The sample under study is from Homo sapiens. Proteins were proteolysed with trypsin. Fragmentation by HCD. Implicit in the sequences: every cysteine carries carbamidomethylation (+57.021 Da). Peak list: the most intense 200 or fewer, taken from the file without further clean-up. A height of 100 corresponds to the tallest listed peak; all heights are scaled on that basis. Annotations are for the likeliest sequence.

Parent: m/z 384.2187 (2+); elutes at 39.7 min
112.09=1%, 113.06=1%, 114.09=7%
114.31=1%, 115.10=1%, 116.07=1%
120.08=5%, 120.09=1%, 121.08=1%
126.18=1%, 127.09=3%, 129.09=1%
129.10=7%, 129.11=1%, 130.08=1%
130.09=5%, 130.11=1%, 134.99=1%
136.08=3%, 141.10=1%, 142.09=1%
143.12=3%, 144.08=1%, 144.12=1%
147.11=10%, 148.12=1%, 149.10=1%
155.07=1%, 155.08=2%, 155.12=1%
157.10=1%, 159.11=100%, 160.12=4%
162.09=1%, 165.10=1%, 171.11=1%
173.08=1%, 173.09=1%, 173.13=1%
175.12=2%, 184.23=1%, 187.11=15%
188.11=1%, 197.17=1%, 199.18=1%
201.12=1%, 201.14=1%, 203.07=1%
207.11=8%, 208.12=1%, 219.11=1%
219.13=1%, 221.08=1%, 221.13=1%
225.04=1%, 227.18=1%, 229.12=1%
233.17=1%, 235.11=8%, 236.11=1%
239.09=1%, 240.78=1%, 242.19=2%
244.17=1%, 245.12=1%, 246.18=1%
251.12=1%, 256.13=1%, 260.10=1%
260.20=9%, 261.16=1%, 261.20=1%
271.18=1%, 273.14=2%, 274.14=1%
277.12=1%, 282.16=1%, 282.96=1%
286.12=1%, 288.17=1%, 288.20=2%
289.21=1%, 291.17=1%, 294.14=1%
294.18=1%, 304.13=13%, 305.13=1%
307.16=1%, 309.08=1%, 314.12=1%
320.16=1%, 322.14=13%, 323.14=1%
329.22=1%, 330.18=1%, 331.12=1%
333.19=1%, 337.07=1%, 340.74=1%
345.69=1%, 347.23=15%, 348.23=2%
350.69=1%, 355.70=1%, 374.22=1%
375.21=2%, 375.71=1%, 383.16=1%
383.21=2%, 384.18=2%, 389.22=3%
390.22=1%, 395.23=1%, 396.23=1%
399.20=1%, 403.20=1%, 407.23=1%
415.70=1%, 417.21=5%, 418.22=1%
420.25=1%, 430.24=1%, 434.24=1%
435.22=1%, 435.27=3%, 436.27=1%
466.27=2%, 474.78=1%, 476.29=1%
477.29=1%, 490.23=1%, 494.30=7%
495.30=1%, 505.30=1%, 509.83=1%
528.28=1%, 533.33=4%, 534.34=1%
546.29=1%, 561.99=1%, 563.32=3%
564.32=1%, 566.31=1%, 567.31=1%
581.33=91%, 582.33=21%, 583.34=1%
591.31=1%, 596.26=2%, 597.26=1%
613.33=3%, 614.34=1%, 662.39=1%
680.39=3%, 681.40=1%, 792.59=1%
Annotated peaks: 147.11 -> y_1 +K, 260.20 -> y_2 +L, 347.23 -> y_3 +S, 494.30 -> y_4 +F, 581.33 -> y_5 +S, 291.17 -> y_5²⁺, 680.39 -> y_6 +V, 187.11 -> b_2 +SV, 129.10 -> y_1-H2O, 130.09 -> y_1-NH3, 242.19 -> y_2-H2O, 329.22 -> y_3-H2O, 563.32 -> y_5-H2O, 282.16 -> y_5-H2O²⁺, 662.39 -> y_6-H2O, 256.13 -> b_3-H2O, 403.20 -> b_4-H2O, 490.23 -> b_5-H2O, 159.11 -> a_2, 375.21 -> prec-H2O²⁺, 173.13 -> internal SL-CO, 201.12 -> internal SL, 207.11 -> internal SF-CO, 235.11 -> internal SF, 304.13 -> internal SFS-H2O, 322.14 -> internal SFS, 435.22 -> internal SFSL, 120.08 -> Imm-F, 121.08 -> Imm-F 13C, 148.12 -> y_1 13C, 160.12 -> a_2 13C, 188.11 -> b_2 13C, 208.12 -> internal SF-CO 13C, 236.11 -> internal SF 13C, 261.20 -> y_2 13C, 305.13 -> internal SFS-H2O 13C, 323.14 -> internal SFS 13C, 348.23 -> y_3 13C, 375.71 -> prec-H2O²⁺ 13C, 495.30 -> y_4 13C, 564.32 -> y_5-H2O 13C, 582.33 -> y_5 13C, 583.34 -> y_5 13C2, 681.40 -> y_6 13C
Leading candidate: SVSFSLK
Reliability: 99%
Mods: none | Mass error: +0.4 ppm | Backbone bonds with an ion: 6 of 6 | Taxon: Homo sapiens | Neutral mass: 766.423 Da | Residues the ladder does not order: none